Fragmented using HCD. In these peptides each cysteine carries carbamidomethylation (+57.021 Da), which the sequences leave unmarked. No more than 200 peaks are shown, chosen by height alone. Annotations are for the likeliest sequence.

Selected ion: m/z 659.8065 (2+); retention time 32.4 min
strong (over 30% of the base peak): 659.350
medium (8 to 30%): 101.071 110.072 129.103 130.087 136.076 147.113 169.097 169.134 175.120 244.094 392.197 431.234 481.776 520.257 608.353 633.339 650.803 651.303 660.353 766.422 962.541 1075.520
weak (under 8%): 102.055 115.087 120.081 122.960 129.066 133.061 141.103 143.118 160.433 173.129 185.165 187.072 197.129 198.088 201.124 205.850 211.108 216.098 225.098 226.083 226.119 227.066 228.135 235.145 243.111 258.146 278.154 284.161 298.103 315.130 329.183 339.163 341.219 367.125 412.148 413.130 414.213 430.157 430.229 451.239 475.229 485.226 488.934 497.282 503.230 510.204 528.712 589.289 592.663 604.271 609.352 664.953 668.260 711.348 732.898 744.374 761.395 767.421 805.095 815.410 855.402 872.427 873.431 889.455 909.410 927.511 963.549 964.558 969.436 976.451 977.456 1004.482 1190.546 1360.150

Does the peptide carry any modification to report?
Negative.

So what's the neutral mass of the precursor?
1317.598 Da, where the mass equals 2 times (m/z − 1.00728).

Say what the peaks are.
mz,ion
147.113,y1+ +K
278.154,y2+ +M
392.197,y3+ +N
520.257,y4+ +Q
633.339,y5+ +L
761.395,y6+ +Q
889.455,y7+ +Q
1004.482,y8+ +D
1075.520,y9+ +A
1190.546,y10+ +D
244.094,b2+ +QD
315.130,b3+ +A
430.157,b4+ +D
129.103,y1-H2O+
130.087,y1-NH3+
503.230,y4-NH3+
744.374,y6-NH3+
872.427,y7-NH3+
226.083,b2-H2O+
227.066,b2-NH3+
298.103,b3-NH3+
412.148,b4-H2O+
413.130,b4-NH3+
668.260,b6-H2O+
909.410,b8-H2O+
101.071,a1+
216.098,a2+
650.803,precursor-H2O++
651.303,precursor-H2O++ M+1
873.431,y7-NH3+ M+1

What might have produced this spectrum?
QDADQQLQNMK
Estimated confidence: firm

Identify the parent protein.
Nesprin-1 (SYNE1, Q8NF91), residues 4147 to 4157.

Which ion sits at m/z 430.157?
m/z 430.157, ion b4+, the first 4 residues (QDAD), charge 1+.

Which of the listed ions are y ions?
y1, y2, y3, y4, y5, y6, y7, y8, y9 and y10.